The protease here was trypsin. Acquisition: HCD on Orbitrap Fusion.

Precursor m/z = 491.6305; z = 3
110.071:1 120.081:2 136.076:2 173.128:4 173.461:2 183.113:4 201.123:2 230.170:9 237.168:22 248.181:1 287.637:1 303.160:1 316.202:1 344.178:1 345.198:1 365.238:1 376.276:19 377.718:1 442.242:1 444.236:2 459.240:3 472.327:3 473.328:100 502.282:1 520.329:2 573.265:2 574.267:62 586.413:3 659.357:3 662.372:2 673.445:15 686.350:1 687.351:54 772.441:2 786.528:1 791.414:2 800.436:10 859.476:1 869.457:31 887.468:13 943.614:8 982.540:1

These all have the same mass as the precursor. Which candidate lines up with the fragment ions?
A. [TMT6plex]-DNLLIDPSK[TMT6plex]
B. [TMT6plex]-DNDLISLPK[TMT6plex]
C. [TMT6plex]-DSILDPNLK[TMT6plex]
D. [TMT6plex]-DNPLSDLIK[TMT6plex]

Option B.

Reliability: confident, 99%
Explained peaks: [(473.328, "y2"), (574.267, "b3"), (687.351, "b4"), (869.457, "b6-H2O"), (237.168, "y2^2"), (376.276, "y1"), (673.445, "y4"), (887.468, "b6"), (800.436, "b5"), (230.170, "tag ion"), (183.113, "int. IS-H2O"), (173.128, "int. IS-CO"), (586.413, "y3"), (459.240, "b2"), (659.357, "a4"), (772.441, "a5"), (201.123, "int. IS"), (345.198, "b1"), (859.476, "a6"), (786.528, "y5"), (982.540, "b7-H2O")]